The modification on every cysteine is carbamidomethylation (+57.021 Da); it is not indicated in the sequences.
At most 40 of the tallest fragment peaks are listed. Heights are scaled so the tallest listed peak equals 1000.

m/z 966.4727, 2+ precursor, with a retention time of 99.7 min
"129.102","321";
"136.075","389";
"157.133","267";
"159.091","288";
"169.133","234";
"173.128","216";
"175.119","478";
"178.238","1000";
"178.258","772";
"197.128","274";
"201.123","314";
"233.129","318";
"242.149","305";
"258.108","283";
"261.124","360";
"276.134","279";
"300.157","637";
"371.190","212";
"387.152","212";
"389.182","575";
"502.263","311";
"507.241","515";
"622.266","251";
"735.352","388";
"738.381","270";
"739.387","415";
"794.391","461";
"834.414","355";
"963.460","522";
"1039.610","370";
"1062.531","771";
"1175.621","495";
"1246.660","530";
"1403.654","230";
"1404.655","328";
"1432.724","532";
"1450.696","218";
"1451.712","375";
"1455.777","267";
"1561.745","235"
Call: LADAEGEAIVEVLDSEGSK, probability 99%
Precursor error: -3.3 ppm
Matched intensity: 42%
Backbone bonds with an ion: 11 of 18
Protein match: Copper amine oxidase-like protein (Moth_2343, Q2RG10)
Organism: Moorella thermoacetica
Measured neutral mass: 1930.931 Da
Cleavage: one end was not made by the enzyme
Identified fragments: y5 = 507.241, y6 = 622.266, y7 = 735.352, y8 = 834.414, y9 = 963.460, y10 = 1062.531, y11 = 1175.621, y12 = 1246.660, y14 = 1432.724, y15 = 1561.745, b3 = 300.157, b4 = 371.190, y1-H2O = 129.102, a2 = 157.133, int. ADA = 258.108, int. ADAE = 387.152

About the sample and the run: Derived from Moorella thermoacetica ATCC 39073. Protease for the digest: trypsin. The spectra come from Orbitrap Fusion Lumos, and fragmentation was by HCD.